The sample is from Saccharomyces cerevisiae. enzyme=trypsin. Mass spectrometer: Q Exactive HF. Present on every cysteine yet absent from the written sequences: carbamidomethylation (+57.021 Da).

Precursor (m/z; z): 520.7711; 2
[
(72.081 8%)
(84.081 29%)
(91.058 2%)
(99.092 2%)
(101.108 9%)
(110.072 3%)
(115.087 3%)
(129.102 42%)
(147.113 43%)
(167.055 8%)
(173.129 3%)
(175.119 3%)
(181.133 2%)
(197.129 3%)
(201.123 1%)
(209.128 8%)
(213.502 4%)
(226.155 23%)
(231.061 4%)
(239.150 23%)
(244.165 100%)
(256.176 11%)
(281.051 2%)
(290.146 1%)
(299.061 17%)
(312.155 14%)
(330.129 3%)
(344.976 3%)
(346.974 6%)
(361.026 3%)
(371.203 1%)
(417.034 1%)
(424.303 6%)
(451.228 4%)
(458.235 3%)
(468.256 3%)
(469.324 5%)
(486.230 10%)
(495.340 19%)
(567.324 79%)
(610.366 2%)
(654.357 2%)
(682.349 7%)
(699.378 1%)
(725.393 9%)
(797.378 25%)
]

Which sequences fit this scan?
{"DDVRPVDPK": 0.99}

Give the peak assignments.
72.08 -> Imm-V; 84.08 -> Imm-K-NH3; 101.11 -> Imm-K; 129.10 -> y1-H2O+; 147.11 -> y1+; 226.16 -> y2-H2O+; 231.06 -> b2+; 244.17 -> y2+; 312.16 -> internal PVD; 330.13 -> b3+; 371.20 -> internal DVR; 458.24 -> a4+; 468.26 -> internal DVRP; 486.23 -> b4+; 654.36 -> a6+; 682.35 -> b6+; 797.38 -> b7+

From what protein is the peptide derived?
Large ribosomal subunit protein bL12m (MNP1, P53163), residues 45 to 53.

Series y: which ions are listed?
y1 and y2.

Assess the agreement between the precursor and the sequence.
Computed m/z 520.7722, giving -2.1 ppm error.

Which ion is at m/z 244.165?
m/z 244.165 = y2+; the last 2 residues (PK), charge 1+.